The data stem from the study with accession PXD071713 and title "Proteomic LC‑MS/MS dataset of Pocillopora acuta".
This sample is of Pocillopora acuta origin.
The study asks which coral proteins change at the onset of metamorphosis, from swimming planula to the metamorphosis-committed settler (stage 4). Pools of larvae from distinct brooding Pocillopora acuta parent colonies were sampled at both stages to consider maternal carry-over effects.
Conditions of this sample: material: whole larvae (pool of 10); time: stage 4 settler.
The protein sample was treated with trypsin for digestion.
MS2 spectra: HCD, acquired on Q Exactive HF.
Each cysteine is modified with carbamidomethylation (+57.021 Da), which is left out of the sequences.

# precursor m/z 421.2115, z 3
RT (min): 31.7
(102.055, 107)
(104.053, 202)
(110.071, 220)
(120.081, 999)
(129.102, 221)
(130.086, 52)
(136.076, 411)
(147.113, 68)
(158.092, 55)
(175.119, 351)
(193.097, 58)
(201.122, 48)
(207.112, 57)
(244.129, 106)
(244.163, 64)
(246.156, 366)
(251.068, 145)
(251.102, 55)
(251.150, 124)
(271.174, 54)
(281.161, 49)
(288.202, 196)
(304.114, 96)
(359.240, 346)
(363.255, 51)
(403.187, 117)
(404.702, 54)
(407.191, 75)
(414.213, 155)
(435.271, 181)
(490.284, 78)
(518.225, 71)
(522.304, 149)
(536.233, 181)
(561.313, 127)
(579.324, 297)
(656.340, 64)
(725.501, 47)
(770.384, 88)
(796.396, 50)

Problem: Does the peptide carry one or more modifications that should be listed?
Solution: Negative.

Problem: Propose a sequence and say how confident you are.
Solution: KDYEFGSFLR, firm, 99%

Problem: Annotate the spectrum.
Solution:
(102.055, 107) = E immonium
(104.053, 202) = unknown
(110.071, 220) = unknown
(120.081, 999) = F immonium
(129.102, 221) = unknown
(130.086, 52) = unknown
(136.076, 411) = Y immonium
(147.113, 68) = unknown
(158.092, 55) = y1-NH3
(175.119, 351) = y1
(193.097, 58) = unknown
(201.122, 48) = unknown
(207.112, 57) = unknown
(244.129, 106) = b2
(244.163, 64) = unknown
(246.156, 366) = unknown
(251.068, 145) = unknown
(251.102, 55) = unknown
(251.150, 124) = unknown
(271.174, 54) = y2-NH3
(281.161, 49) = y5-H2O^2
(288.202, 196) = y2
(304.114, 96) = unknown
(359.240, 346) = unknown
(363.255, 51) = unknown
(403.187, 117) = unknown
(404.702, 54) = unknown
(407.191, 75) = b3
(414.213, 155) = unknown
(435.271, 181) = y3
(490.284, 78) = unknown
(518.225, 71) = b4-H2O
(522.304, 149) = y4
(536.233, 181) = b4
(561.313, 127) = y5-H2O
(579.324, 297) = y5
(656.340, 64) = unknown
(725.501, 47) = unknown
(770.384, 88) = unknown
(796.396, 50) = unknown
Likely co-fragmented peptide: YLHLENMLAR, charge 3, m/z 420.56; its peaks: y2 246.156, y3 359.240, b3 414.213, b5 656.340, b6 770.384